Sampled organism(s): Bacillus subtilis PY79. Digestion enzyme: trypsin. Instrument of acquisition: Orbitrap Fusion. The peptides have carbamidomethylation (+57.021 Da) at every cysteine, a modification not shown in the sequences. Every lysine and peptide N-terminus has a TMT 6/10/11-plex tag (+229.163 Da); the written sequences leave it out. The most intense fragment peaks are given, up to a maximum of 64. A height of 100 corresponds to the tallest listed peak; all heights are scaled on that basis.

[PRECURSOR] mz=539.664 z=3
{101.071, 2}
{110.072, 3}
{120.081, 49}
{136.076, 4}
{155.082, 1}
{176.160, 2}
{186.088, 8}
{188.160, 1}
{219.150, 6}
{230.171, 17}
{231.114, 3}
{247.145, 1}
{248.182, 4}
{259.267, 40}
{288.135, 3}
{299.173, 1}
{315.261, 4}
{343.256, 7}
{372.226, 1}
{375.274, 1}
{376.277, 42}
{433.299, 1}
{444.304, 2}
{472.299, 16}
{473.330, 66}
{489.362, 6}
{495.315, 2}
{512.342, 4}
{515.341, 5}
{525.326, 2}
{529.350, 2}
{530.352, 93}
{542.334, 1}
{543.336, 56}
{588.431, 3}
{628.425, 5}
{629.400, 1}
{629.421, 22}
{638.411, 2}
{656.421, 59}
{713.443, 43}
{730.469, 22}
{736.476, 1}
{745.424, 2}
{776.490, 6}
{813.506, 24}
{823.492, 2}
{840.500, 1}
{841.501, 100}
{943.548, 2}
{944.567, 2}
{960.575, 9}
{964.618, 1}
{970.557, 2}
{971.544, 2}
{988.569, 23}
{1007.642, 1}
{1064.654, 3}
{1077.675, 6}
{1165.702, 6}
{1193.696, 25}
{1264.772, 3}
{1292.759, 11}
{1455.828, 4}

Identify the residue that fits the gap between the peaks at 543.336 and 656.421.
With a residue mass of 113.084, leucine or isoleucine (L/I) matches the gap of 113.085.

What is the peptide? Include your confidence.
IEALGQFVGPK (confidence 99%)

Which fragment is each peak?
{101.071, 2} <imm Q>
{110.072, 3} <unknown>
{120.081, 49} <imm F>
{136.076, 4} <unknown>
{155.082, 1} <internal GP>
{176.160, 2} <unknown>
{186.088, 8} <internal GQ>
{188.160, 1} <unknown>
{219.150, 6} <internal FV-CO>
{230.171, 17} <tag ion>
{231.114, 3} <unknown>
{247.145, 1} <internal FV>
{248.182, 4} <unknown>
{259.267, 40} <unknown>
{288.135, 3} <unknown>
{299.173, 1} <internal LGQ>
{315.261, 4} <a1>
{343.256, 7} <b1>
{372.226, 1} <unknown>
{375.274, 1} <unknown>
{376.277, 42} <y1>
{433.299, 1} <unknown>
{444.304, 2} <a2>
{472.299, 16} <b2>
{473.330, 66} <y2>
{489.362, 6} <unknown>
{495.315, 2} <unknown>
{512.342, 4} <y3-H2O>
{515.341, 5} <a3>
{525.326, 2} <b3-H2O>
{529.350, 2} <unknown>
{530.352, 93} <y3>
{542.334, 1} <unknown>
{543.336, 56} <b3>
{588.431, 3} <unknown>
{628.425, 5} <a4>
{629.400, 1} <unknown>
{629.421, 22} <y4>
{638.411, 2} <b4-H2O>
{656.421, 59} <b4>
{713.443, 43} <b5>
{730.469, 22} <unknown>
{736.476, 1} <unknown>
{745.424, 2} <unknown>
{776.490, 6} <y5>
{813.506, 24} <a6>
{823.492, 2} <b6-H2O>
{840.500, 1} <unknown>
{841.501, 100} <b6>
{943.548, 2} <unknown>
{944.567, 2} <unknown>
{960.575, 9} <a7>
{964.618, 1} <unknown>
{970.557, 2} <b7-H2O>
{971.544, 2} <b7-NH3>
{988.569, 23} <b7>
{1007.642, 1} <unknown>
{1064.654, 3} <unknown>
{1077.675, 6} <unknown>
{1165.702, 6} <unknown>
{1193.696, 25} <unknown>
{1264.772, 3} <unknown>
{1292.759, 11} <unknown>
{1455.828, 4} <unknown>

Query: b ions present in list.
b1, b2, b3, b4, b5, b6 and b7.

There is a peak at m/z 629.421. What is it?
At m/z 629.421: y4, corresponding to the last 4 residues (VGPK), charge 1+.

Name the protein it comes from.
Uncharacterized FAD-linked oxidoreductase YgaK (ygaK, Q796Y5), residues 251 to 261.